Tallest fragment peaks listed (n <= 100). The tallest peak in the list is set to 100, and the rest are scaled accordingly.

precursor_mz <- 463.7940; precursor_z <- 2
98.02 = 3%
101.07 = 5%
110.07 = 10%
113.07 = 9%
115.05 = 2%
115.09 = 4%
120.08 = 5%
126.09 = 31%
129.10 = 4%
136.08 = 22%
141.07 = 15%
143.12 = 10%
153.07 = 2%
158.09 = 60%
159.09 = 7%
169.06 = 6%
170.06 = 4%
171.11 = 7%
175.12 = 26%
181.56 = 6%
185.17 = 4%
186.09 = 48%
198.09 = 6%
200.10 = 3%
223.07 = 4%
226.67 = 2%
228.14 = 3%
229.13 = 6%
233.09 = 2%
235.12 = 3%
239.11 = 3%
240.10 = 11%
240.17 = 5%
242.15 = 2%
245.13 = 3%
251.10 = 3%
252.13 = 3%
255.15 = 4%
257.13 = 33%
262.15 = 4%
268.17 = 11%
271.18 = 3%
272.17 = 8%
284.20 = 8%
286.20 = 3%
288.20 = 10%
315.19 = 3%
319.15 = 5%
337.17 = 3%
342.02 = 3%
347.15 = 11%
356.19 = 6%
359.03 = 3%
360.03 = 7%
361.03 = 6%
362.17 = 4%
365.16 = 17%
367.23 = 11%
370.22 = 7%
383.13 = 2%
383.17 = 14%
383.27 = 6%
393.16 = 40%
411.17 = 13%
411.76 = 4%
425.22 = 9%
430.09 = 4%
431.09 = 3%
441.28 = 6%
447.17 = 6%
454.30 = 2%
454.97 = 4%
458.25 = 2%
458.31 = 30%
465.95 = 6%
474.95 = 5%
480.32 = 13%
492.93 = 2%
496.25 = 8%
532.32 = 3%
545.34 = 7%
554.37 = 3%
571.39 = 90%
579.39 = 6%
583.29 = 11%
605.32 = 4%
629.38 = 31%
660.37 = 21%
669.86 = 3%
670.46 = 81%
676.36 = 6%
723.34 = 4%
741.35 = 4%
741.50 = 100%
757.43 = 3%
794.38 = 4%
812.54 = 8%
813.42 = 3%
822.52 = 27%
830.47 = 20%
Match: NAAVLK[Acetyl]LR
Estimated probability: 0.99
Close rivals: nothing close
Monoisotopic mass: 925.5709 Da
Backbone bonds with an ion: 7 of 7
Measured neutral mass: 925.573 Da
Stretches of unproven order: none
Identified fragments: 175.12 [y1]; 288.20 [y2]; 458.31 [y3]; 571.39 [y4]; 286.20 [y4^2]; 670.46 [y5]; 741.50 [y6]; 812.54 [y7]; 186.09 [b2]; 257.13 [b3]; 356.19 [b4]; 271.18 [y2-NH3]; 441.28 [y3-NH3]; 554.37 [y4-NH3]; 169.06 [b2-NH3]; 239.11 [b3-H2O]; 240.10 [b3-NH3]; 158.09 [a2]; 229.13 [a3]; 171.11 [AV internal]; 242.15 [AAV internal]; 284.20 [LK[Acetyl] internal]; 383.27 [VLK[Acetyl] internal]; 454.30 [AVLK[Acetyl] internal]; 126.09 [immonium K(ac)-NH3]; 143.12 [immonium K(ac)]

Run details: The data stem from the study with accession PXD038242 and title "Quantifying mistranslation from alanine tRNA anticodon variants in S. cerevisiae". The sample comes from Saccharomyces cerevisiae. Sample details: material: cells; medium: medium lacking leucine and uracil. Cleaved with trypsin. Fragmentation: HCD; instrument: Orbitrap Eclipse.